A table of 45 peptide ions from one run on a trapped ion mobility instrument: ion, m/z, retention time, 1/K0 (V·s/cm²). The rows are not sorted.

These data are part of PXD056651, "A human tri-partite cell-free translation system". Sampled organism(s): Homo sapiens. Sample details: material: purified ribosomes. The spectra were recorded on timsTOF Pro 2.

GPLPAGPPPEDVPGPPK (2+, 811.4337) RT 64.3 min; 1/K0 = 1.047
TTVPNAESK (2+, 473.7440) RT 13.1 min; 1/K0 = 0.783
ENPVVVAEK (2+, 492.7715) RT 28.6 min; 1/K0 = 0.821
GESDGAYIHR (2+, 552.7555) RT 15.1 min; 1/K0 = 0.873
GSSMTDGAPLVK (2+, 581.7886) RT 40.0 min; 1/K0 = 0.894
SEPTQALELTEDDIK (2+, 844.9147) RT 67.9 min; 1/K0 = 1.062
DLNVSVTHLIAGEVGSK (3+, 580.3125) RT 82.2 min; 1/K0 = 0.795
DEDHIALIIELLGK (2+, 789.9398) RT 104.6 min; 1/K0 = 1.037
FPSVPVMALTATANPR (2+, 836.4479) RT 93.3 min; 1/K0 = 1.085
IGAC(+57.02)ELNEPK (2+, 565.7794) RT 30.5 min; 1/K0 = 0.871
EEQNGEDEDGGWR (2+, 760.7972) RT 20.9 min; 1/K0 = 0.954
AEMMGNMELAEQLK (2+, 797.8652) RT 72.0 min; 1/K0 = 1.048
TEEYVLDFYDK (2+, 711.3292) RT 75.6 min; 1/K0 = 0.981
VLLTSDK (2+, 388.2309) RT 24.2 min; 1/K0 = 0.725
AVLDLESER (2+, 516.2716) RT 46.8 min; 1/K0 = 0.868
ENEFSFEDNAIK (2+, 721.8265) RT 62.2 min; 1/K0 = 0.982
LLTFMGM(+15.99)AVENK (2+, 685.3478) RT 71.2 min; 1/K0 = 0.991
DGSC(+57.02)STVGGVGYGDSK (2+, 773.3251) RT 29.2 min; 1/K0 = 0.966
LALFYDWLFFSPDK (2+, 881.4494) RT 105.5 min; 1/K0 = 1.109
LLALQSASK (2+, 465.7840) RT 40.1 min; 1/K0 = 0.804
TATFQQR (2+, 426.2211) RT 12.7 min; 1/K0 = 0.763
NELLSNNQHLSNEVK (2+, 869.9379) RT 36.8 min; 1/K0 = 1.095
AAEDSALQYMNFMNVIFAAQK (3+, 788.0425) RT 105.1 min; 1/K0 = 0.971
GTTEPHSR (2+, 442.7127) RT 3.1 min; 1/K0 = 0.761
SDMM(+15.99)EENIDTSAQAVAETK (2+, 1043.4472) RT 49.8 min; 1/K0 = 1.167
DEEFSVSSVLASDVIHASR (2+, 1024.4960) RT 92.2 min; 1/K0 = 1.293
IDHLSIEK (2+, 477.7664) RT 27.6 min; 1/K0 = 0.831
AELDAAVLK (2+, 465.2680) RT 49.8 min; 1/K0 = 0.813
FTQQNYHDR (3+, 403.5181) RT 10.3 min; 1/K0 = 0.709
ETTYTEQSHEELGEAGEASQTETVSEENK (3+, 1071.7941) RT 40.4 min; 1/K0 = 1.038
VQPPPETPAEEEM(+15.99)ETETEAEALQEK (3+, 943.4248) RT 64.4 min; 1/K0 = 1.082
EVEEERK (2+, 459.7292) RT 4.6 min; 1/K0 = 0.772
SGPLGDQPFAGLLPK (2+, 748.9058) RT 93.7 min; 1/K0 = 0.993
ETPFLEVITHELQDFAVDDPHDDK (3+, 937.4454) RT 104.7 min; 1/K0 = 1.120
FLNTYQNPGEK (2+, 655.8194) RT 37.2 min; 1/K0 = 0.932
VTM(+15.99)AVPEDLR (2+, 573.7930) RT 39.9 min; 1/K0 = 0.884
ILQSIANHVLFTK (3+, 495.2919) RT 69.2 min; 1/K0 = 0.783
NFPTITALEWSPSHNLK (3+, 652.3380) RT 85.9 min; 1/K0 = 0.909
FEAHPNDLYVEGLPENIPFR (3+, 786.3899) RT 90.0 min; 1/K0 = 0.934
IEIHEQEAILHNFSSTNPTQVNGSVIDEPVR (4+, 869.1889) RT 78.0 min; 1/K0 = 0.991
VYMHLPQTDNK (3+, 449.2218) RT 37.6 min; 1/K0 = 0.715
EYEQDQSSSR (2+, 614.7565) RT 9.0 min; 1/K0 = 0.876
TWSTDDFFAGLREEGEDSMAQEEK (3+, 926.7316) RT 89.6 min; 1/K0 = 0.984
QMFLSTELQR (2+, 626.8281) RT 64.5 min; 1/K0 = 0.941
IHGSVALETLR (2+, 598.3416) RT 41.8 min; 1/K0 = 0.899